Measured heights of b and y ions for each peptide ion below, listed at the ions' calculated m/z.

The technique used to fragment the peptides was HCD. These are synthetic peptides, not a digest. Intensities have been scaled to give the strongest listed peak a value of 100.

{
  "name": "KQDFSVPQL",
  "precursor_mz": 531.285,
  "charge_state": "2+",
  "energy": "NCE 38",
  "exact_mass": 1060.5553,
  "peak_mz": [357.213, 705.357, 260.160, 606.288, 132.102, 372.188, 257.161, 519.256, 930.468, 802.409, 456.282, 303.648],
  "I": [100, 86, 28, 27, 26, 25, 16, 12, 3, 3, 1, 1],
  "annotation": ["y3", "b6", "y2", "b5", "y1", "b3", "b2", "b4", "b8", "b7", "y4", "b5++"]
}

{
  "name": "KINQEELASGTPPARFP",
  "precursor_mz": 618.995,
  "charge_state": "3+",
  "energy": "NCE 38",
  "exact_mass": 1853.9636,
  "peak_mz": [587.330, 684.383, 342.695, 116.071, 742.373, 294.169, 242.186, 855.457, 490.277, 929.484, 613.330, 210.124, 842.452, 926.494, 557.306, 484.288, 307.169, 785.430, 263.139],
  "I": [100, 92, 43, 30, 25, 18, 17, 15, 12, 10, 8, 7, 7, 6, 5, 5, 4, 4, 3],
  "annotation": ["y5", "y6", "y6++", "y1", "b6", "y5++", "b2", "b7", "y4", "y9", "b5", "y3++", "y8", "b8", "y11++", "b4", "b5++", "y7", "y2"]
}

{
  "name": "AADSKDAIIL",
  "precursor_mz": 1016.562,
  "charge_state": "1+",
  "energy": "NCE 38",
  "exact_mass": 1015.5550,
  "peak_mz": [588.262, 659.299, 258.108, 143.081, 345.140, 473.235],
  "I": [100, 86, 66, 45, 39, 23],
  "annotation": ["b6", "b7", "b3", "b2", "b4", "b5"]
}